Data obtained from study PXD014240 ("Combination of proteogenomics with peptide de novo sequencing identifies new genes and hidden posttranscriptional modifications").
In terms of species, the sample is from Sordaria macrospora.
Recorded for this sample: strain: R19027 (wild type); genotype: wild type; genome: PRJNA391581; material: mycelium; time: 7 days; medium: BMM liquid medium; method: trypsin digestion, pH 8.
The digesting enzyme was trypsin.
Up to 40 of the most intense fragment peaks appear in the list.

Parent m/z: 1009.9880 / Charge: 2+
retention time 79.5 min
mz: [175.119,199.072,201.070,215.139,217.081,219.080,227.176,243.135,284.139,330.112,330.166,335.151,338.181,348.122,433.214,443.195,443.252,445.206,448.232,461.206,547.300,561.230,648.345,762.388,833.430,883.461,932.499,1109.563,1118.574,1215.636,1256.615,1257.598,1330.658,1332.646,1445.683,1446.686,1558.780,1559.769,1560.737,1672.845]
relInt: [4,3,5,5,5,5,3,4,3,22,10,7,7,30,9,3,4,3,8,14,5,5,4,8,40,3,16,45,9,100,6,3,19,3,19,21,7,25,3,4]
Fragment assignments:
| m/z | ion |
|---|---|
| 175.119 | y1 |
| 199.072 | internal-SE-H2O |
| 201.070 | b2-H2O |
| 215.139 | internal-EI-CO |
| 217.081 | internal-SE |
| 219.080 | b2 |
| 227.176 | internal-IL |
| 243.135 | internal-EI |
| 284.139 | internal-PW |
| 330.112 | b3-H2O |
| 330.166 | internal-SEI |
| 335.151 | y2 |
| 348.122 | b3 |
| 433.214 | a4 |
| 443.195 | b4-H2O |
| 443.252 | internal-SEIL |
| 448.232 | y3 |
| 461.206 | b4 |
| 547.300 | y4 |
| 648.345 | y5 |
| 762.388 | y6 |
| 833.430 | y7 |
| 932.499 | y8 |
| 1118.574 | y9 |
| 1215.636 | y10 |
| 1257.598 | b11 |
| 1330.658 | y11 |
| 1445.683 | y12 |
| 1446.686 | y12 isotope |
| 1558.780 | y13 |
Proposed sequence: MSEILDDPWVANTVIC(cam)R
Match confidence: 99%
Could also be: n/a
Molecular formula: C87H139N23O28S2 | Residues the ladder does not order: M1-S2